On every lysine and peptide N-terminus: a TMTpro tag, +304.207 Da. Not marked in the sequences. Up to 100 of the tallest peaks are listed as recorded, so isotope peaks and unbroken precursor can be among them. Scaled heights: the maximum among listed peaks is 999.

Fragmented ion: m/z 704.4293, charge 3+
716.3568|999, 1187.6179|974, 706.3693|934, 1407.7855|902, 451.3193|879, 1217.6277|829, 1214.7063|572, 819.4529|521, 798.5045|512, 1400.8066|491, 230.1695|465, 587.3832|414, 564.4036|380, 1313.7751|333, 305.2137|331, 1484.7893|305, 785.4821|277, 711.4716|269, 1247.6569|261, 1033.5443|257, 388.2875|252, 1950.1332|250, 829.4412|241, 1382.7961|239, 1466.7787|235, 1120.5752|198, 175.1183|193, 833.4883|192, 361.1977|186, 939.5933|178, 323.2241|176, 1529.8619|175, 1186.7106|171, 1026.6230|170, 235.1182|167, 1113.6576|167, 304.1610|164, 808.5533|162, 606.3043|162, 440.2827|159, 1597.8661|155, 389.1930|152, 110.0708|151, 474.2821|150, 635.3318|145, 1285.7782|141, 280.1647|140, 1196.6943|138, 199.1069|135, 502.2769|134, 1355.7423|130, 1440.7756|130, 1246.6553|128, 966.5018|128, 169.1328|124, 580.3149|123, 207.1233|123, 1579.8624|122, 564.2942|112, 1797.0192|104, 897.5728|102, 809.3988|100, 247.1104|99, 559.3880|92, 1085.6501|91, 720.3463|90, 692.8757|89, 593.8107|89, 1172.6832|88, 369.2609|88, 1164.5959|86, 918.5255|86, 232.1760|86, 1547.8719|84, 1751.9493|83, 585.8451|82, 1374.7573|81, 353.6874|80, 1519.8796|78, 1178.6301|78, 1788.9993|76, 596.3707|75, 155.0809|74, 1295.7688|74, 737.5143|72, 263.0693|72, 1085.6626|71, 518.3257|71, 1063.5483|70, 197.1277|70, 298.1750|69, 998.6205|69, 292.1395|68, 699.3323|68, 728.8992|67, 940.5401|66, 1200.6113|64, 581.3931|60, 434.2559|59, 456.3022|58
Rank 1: KAMSSTVSFIK 0.99
Molecular formula: C77[13C]21H166N16[15N]6O25S | Calculated monoisotopic mass: 2110.2642 Da | Explained intensity: 31% | Cleavages seen: 10 of 10 | Protein: AADACL4 family member 2 (Aadacl4fm2, A2A752) | Protein positions: 394-404 | Taxon: Mus musculus | Measured neutral mass: 2110.266 Da | Residues the ladder does not order: none
Fragment annotation:
y1: 451.32
y2: 564.40
y3: 711.47
y4: 798.50
y5: 897.57
y6: 998.62
y7: 1085.65
y8: 1172.68
y10: 1374.76
b1: 737.51
b1 2+: 369.26
b2: 808.55
b3: 939.59
b4: 1026.62
b5: 1113.66
b6: 1214.71
b7: 1313.78
b8: 1400.81
b9: 1547.87
y5-H2O 2+: 440.28
b6-H2O: 1196.69
b7-H2O: 1295.77
b8-H2O: 1382.80
b9-H2O: 1529.86
a5: 1085.66
a6: 1186.71
a7: 1285.78
a9: 1519.88
tag ion: 305.21

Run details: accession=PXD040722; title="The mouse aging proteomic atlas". Species of origin: Mus musculus. The sample: strain: C57BL/6J; genotype: wild type; mixed in run: ages 6, 15, 24 and 30 months. The peptides come from proteins digested with trypsin. Which instrument? Orbitrap Fusion Lumos.